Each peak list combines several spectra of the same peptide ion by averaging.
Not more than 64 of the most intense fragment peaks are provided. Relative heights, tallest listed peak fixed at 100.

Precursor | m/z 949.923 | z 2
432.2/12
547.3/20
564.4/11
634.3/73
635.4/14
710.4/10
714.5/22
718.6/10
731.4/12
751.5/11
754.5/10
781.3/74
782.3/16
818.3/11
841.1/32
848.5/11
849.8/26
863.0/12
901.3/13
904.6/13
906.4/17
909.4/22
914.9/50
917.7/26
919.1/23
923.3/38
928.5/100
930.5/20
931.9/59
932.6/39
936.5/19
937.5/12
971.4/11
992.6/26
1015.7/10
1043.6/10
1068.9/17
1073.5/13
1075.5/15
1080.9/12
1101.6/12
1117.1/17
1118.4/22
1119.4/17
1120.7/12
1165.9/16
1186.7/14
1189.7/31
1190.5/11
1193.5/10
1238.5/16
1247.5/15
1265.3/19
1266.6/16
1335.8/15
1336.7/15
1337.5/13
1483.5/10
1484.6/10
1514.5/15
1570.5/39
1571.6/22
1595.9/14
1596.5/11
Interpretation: SLQSFM(ox)NFFFSDQER
Confidence: 99%
Modified residues: oxidation on M6
Chemical formula: C85H119N21O27S
Monoisotopic mass: 1897.8305 Da
Bond coverage: 12 of 14
Source protein: Ribosome biogenesis protein tsr1 (tsr1, O13956)
Position in protein: 206-220
Order taken from the database: Q13-R15
Identified fragments: 928.5 = y7, 781.3 = y6, 634.3 = y5, 1570.5 = y12, 841.1 = y13-H2O^2, 1189.7 = y9, 849.8 = y13^2, 1118.4 = b9, 1571.6 = y12 iso1, 547.3 = y4, 1119.4 = b9 iso1, 906.4 = y14^2, 782.3 = y6 iso1, 1336.7 = y10, 1247.5 = b10-H2O, 1075.5 = y8, 635.4 = y5 iso1, 1337.5 = y10 iso1, 432.2 = y3, 971.4 = b8, 1190.5 = y9 iso1, 710.4 = b6, 1484.6 = y11 iso1, 1483.5 = y11

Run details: Organism of origin: Schizosaccharomyces pombe. Fragmentation by CID. The fragment scans are low resolution (about ±0.5 m/z).